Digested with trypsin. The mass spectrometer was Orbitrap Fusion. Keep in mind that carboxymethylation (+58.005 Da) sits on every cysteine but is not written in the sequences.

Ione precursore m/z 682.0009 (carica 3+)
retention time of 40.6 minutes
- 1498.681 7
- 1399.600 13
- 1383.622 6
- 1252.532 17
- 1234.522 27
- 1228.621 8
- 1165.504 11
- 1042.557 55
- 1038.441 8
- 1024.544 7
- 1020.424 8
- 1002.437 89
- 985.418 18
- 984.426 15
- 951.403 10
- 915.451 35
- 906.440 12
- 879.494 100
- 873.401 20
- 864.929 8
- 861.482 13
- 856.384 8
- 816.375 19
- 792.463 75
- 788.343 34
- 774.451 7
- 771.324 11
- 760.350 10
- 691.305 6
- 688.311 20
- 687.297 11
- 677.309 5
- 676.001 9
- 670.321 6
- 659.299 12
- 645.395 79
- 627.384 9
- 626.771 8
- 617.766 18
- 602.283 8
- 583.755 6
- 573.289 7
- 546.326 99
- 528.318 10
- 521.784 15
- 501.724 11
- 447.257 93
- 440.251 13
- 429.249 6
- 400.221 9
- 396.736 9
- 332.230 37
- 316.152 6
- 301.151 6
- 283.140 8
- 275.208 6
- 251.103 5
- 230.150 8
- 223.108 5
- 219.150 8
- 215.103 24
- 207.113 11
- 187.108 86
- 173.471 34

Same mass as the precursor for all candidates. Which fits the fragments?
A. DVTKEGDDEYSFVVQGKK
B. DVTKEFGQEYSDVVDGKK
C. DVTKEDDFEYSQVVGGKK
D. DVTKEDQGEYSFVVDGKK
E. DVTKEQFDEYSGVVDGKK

Chosen: D (DVTKEDQGEYSFVVDGKK).

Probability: 99%
What each peak is: 187.108 is a2, 215.103 is b2, 223.108 is internal YS-CO, 230.150 is internal TK, 251.103 is internal YS, 275.208 is y2, 301.151 is internal DGK, 316.152 is b3, 332.230 is y3, 396.736 is y7²⁺, 400.221 is internal VDGK, 429.249 is y4-H2O, 440.251 is y8²⁺, 447.257 is y4, 501.724 is b9²⁺, 521.784 is y9²⁺, 528.318 is y5-H2O, 546.326 is y5, 573.289 is b5, 617.766 is b11-H2O²⁺, 626.771 is b11²⁺, 627.384 is y6-H2O, 645.395 is y6, 676.001 is prec-H2O³⁺, 688.311 is b6, 691.305 is b12-H2O²⁺, 774.451 is y7-H2O, 792.463 is y7, 816.375 is b7, 861.482 is y8-H2O, 864.929 is y15²⁺, 873.401 is b8, 879.494 is y8, 906.440 is y16-H2O²⁺, 915.451 is y16²⁺, 984.426 is b9-H2O, 985.418 is b9-NH3, 1002.437 is b9, 1024.544 is y9-H2O, 1042.557 is y9, 1165.504 is b10, 1228.621 is y11, 1234.522 is b11-H2O, 1252.532 is b11, 1399.600 is b12, 1498.681 is b13